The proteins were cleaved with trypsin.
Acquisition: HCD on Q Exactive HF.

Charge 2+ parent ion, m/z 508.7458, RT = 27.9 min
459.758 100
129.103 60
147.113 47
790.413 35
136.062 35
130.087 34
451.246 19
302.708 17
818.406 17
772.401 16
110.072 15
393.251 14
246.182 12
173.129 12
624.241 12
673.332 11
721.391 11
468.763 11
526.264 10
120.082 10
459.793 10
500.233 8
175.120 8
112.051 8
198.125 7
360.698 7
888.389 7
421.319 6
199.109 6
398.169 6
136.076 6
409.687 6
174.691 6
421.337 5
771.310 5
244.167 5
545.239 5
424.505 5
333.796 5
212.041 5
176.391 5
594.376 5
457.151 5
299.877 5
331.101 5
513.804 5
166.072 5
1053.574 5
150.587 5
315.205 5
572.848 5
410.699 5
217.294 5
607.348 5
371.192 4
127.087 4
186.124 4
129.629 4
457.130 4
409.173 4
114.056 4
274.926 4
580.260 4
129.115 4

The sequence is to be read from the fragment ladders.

Precursor (2+) at m/z 508.7458: neutral mass 1015.477 Da.

The y series goes from the C-terminus, and its starting value is water plus a proton (19.018):
y1 147.113: +128.095 = K
y2 246.182: +99.069 = V
y3 393.251: +147.069 = F
y5 607.348: +214.097 = possibly D + V (order not shown)
y6 721.391: +114.043 = N
y7 888.389: +166.998 = S(+79.97)
From the last y ion up to MH+: 128.10 = K

b ions, from the N-terminus, starting at a proton (1.007):
b 624.241: +623.234 = an unresolved gap
b 771.310: +147.069 = F
The gap from the last b ion to the whole peptide (MH+, less water) is 227.16, which corresponds to possibly K + V (order not shown)

Sequence with mass gaps: KS[Phospho]N{214.097}FVK.

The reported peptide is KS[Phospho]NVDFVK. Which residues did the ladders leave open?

- VD: calculated 214.095, observed 214.097
Its calculated mass is 1015.474 Da, and the precursor gives 1015.477.

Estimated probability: 99%
Fragment assignments:
Imm-F: 120.082
y1-H2O: 129.103
y1-NH3: 130.087
y1: 147.113
b2-H3PO4: 198.125
y2: 246.182
y3: 393.251
parent-H3PO4++: 459.758
parent-NH3++: 500.233
b5-H3PO4: 526.264
y5: 607.348
b5: 624.241
b6-H3PO4: 673.332
y6: 721.391
b6: 771.310
b7-H3PO4: 772.401
y7-H3PO4: 790.413
y7: 888.389